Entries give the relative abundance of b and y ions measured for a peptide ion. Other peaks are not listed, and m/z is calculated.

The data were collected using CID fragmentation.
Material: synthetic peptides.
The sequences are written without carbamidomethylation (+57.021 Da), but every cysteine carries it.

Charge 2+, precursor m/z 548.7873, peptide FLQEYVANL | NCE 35
246.145 [13] = y2
261.160 [3] = b2
317.182 [49] = y3
389.218 [9] = b3
416.250 [35] = y4
518.261 [14] = b4
579.314 [10] = y5
681.324 [39] = b5
708.356 [4] = y6
780.393 [100] = b6
836.415 [2] = y7
851.430 [24] = b7
949.499 [1] = y8
965.473 [19] = b8

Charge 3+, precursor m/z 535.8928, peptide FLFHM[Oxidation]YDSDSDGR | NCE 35
175.119 [1] = y1
217.603 [1] = y4 2+
232.140 [19] = y2
261.160 [24] = b2
275.117 [1] = y5 2+
318.633 [5] = y6 2+
347.167 [11] = y3
376.146 [2] = y7 2+
408.228 [3] = b3
428.197 [6] = b6 2+
434.199 [36] = y4
457.678 [1] = y8 2+
485.710 [56] = b7 2+
529.226 [5] = b8 2+
545.287 [3] = b4
549.226 [23] = y5
586.740 [21] = b9 2+
599.725 [8] = y10 2+
630.255 [9] = b10 2+
636.258 [45] = y6
673.259 [100] = y11 2+
687.769 [17] = b11 2+
692.323 [3] = b5
716.280 [1] = b12 2+
729.801 [17] = y12 2+
751.285 [10] = y7
855.386 [4] = b6
914.349 [2] = y8
970.413 [8] = b7
1057.445 [1] = b8
1061.384 [2] = y9

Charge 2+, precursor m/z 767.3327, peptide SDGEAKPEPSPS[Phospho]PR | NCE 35
260.088 [2] = b3
272.172 [50] = y2
343.161 [3] = b7 2+
389.130 [8] = b4
407.682 [1] = b8 2+
425.179 [3] = y7 2+
439.170 [5] = y3
456.209 [2] = b9 2+
460.167 [25] = b5
473.705 [3] = y8 2+
499.725 [1] = b10 2+
536.223 [22] = y4
537.753 [8] = y9 2+
573.271 [18] = y10 2+
588.262 [18] = b6
623.255 [10] = y5
637.792 [2] = y11 2+
666.303 [79] = y12 2+
685.315 [7] = b7
720.308 [36] = y6
723.817 [3] = y13 2+
814.358 [36] = b8
849.350 [22] = y7
911.411 [2] = b9
946.403 [100] = y8
998.443 [29] = b10
1074.498 [8] = y9
1095.495 [2] = b11
1145.535 [5] = y10
1262.494 [14] = b12

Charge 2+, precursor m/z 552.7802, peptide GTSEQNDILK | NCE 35
159.076 [1] = b2
260.197 [17] = y2
365.708 [3] = y6 2+
373.281 [9] = y3
375.151 [6] = b4
430.230 [3] = y7 2+
473.746 [100] = y8 2+
488.308 [11] = y4
503.210 [6] = b5
524.269 [4] = y9 2+
602.351 [28] = y5
617.253 [2] = b6
730.409 [47] = y6
732.279 [4] = b7
845.364 [10] = b8
859.452 [16] = y7
946.484 [26] = y8
958.448 [15] = b9